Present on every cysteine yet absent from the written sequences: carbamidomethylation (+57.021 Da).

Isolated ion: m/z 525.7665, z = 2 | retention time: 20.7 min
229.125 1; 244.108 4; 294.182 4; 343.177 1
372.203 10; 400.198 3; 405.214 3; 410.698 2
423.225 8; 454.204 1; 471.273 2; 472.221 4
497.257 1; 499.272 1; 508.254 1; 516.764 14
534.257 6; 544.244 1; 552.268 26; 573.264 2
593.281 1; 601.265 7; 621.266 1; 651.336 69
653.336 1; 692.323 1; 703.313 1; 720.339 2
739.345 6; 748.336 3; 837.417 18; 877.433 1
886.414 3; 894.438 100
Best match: GVGWVEEFK
Match confidence: confident
Monoisotopic mass: 1049.5182 Da
Mass error: +0.2 ppm
Intensity explained: 92%
Cleavages seen: 7 of 8
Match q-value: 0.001
Stretches of unproven order: F8-K9
Identified fragments: 244.108 [int GW], 294.182 [y2], 343.177 [int VGW], 372.203 [a4], 400.198 [b4], 405.214 [y3-H2O], 410.698 [y6-NH3 2+], 423.225 [y3], 471.273 [a5], 472.221 [int GWVE], 497.257 [y8 2+], 499.272 [b5], 516.764 [precursor-H2O 2+], 534.257 [y4-H2O], 544.244 [int WVEE], 552.268 [y4], 651.336 [y5], 739.345 [b7-H2O], 837.417 [y6], 886.414 [b8-H2O], 894.438 [y7]

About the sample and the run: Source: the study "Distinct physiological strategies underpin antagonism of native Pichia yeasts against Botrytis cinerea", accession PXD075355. Species listed for the study: Pichia kudriavzevii and Pichia kluyveri. Sample conditions: material: cells from culture; treatment: mono-culture. The proteins underwent trypsin digestion. Measurements were performed with timsTOF Pro as the instrument.